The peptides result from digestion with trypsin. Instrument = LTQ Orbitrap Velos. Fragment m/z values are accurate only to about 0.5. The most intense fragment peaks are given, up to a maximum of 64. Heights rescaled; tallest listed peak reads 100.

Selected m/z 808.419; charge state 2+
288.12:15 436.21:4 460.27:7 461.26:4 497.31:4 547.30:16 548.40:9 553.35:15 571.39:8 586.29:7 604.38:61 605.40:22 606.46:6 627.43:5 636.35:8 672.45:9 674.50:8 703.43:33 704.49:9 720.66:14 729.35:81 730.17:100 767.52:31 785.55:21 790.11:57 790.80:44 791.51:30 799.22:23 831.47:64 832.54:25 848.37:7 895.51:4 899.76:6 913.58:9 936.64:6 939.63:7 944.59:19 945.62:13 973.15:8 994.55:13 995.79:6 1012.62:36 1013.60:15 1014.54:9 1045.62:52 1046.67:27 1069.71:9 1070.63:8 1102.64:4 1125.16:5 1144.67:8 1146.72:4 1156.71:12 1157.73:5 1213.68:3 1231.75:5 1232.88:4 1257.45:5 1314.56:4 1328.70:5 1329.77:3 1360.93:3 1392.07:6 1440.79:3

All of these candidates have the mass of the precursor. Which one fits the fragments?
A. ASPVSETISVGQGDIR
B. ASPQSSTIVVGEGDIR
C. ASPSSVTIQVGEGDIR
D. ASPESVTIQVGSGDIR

(D)

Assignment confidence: very strong
Peak annotations: 729.35 y14++, 831.47 y8, 604.38 y6, 1045.62 y10, 1012.62 b10, 703.43 y7, 767.52 b8-H2O, 1046.67 y10 isotope, 832.54 y8 isotope, 605.40 y6 isotope, 785.55 b8, 944.59 y9, 547.30 y5, 553.35 b6-H2O, 1013.60 b10 isotope, 288.12 y2, 720.66 y14-H2O++, 994.55 b10-H2O, 945.62 y9 isotope, 1156.71 b12, 913.58 b9, 704.49 y7 isotope, 672.45 b7, 1069.71 b11, 571.39 b6, 1144.67 y11, 460.27 y4, 586.29 y6-H2O, 1231.75 y12, 1328.70 b14, 1157.73 b12 isotope, 895.51 b9-H2O, 1232.88 y12 isotope, 1329.77 b14 isotope, 1440.79 y14-NH3